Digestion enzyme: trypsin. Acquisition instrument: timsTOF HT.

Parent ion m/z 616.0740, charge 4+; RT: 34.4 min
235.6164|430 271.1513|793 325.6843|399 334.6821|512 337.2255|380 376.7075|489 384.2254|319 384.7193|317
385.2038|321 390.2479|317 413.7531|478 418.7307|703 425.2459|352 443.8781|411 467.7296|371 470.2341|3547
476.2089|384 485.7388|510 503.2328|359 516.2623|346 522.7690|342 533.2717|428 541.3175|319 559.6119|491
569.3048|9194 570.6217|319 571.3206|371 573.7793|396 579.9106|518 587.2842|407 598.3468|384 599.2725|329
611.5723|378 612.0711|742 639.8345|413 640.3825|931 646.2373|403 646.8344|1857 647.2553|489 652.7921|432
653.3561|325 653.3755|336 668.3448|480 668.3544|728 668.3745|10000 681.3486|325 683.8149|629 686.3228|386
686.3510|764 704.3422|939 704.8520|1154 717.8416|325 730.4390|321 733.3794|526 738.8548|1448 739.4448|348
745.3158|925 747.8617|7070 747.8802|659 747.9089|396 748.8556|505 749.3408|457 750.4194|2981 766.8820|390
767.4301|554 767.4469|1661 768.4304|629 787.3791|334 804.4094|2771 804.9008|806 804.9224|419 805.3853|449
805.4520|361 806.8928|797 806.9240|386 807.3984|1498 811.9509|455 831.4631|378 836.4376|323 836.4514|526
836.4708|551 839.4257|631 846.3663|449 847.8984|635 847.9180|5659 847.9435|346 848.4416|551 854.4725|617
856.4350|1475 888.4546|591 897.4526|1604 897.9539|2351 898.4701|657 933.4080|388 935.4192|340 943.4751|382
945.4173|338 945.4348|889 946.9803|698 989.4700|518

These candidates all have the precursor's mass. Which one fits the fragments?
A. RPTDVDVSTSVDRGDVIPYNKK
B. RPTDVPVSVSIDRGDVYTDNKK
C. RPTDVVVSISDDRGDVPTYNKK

Choice C (RPTDVVVSISDDRGDVPTYNKK).

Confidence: firm, 99%
Fragment assignments: 653.3561 (y5) | 750.4194 (y6) | 425.2459 (y7^2) | 646.8344 (y11^2) | 704.3422 (y12^2) | 747.8617 (y13^2) | 804.4094 (y14^2) | 847.9180 (y15^2) | 897.4526 (y16^2) | 946.9803 (y17^2) | 470.2341 (b4) | 569.3048 (b5) | 668.3745 (b6) | 767.4469 (b7) | 384.2254 (b7^2) | 854.4725 (b8) | 806.8928 (b15^2) | 856.4350 (b16^2) | 733.3794 (y6-NH3) | 831.4631 (y7-H2O) | 738.8548 (y13-H2O^2) | 888.4546 (y16-H2O^2) | 325.6843 (b6-H2O^2) | 836.4708 (b8-H2O) | 418.7307 (b8-H2O^2) | 640.3825 (a6) | 739.4448 (a7) | 611.5723 (p-H2O^4) | 807.3984 (b15^2+i) | 897.9539 (y16^2+i)